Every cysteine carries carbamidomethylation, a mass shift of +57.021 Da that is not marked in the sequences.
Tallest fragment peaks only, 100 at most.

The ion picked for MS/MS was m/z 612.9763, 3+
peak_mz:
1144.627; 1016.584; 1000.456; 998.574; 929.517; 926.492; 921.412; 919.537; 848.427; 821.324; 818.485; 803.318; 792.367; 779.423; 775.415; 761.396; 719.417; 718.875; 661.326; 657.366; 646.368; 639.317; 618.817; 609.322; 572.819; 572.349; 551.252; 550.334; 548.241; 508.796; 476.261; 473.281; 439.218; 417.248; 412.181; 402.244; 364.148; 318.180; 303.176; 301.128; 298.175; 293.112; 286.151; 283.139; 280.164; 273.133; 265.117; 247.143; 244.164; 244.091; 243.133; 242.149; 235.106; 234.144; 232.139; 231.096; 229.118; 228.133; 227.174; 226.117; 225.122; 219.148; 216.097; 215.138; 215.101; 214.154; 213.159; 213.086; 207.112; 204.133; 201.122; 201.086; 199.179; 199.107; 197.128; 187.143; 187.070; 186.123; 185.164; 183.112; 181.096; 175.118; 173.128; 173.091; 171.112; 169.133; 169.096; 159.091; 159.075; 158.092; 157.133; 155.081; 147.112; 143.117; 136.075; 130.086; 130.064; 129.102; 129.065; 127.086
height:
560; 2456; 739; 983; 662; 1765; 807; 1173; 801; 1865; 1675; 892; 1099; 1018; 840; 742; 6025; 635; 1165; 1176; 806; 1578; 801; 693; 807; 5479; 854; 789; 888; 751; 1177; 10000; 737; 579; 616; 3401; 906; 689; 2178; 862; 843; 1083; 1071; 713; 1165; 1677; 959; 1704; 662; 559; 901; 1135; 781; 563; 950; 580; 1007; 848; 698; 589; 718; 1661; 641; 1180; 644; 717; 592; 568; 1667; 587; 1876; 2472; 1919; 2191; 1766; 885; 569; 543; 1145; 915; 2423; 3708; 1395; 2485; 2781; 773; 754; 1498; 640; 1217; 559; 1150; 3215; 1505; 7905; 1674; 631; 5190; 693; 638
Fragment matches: 136.075 is imm. Y, 158.092 is y1-NH3, 173.091 is a2, 175.118 is y1, 201.086 is b2, 228.133 is VAG internal, 232.139 is y2, 242.149 is AVA internal, 280.164 is VPT-H2O internal, 286.151 is y3-NH3, 298.175 is VPT internal, 303.176 is y3, 318.180 is FVA internal, 364.148 is b3, 402.244 is y4, 417.248 is VFVA internal, 473.281 is y5, 508.796 is y10++, 572.349 is y6, 719.417 is y7, 803.318 is b8-H2O, 818.485 is y8, 821.324 is b8, 919.537 is y9, 998.574 is y10-H2O, 1016.584 is y10
Proposed peptide: AEYEGDGVPTVFVAVAGR (confidence 0.99)
Modifications: none | Formula: C82H125N21O27 | Precursor mass error: +0.9 ppm | Share of listed intensity explained: 44% | Cleavages seen: 12 of 17 | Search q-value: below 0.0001 | Protein's organism: Sparus aurata | Measured neutral mass: 1835.907 Da | Order taken from the database: A1-E2, E4-V8

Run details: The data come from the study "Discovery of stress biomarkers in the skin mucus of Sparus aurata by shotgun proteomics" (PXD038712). Derived from Sparus aurata. Digest: trypsin. Spectrometer: Q Exactive.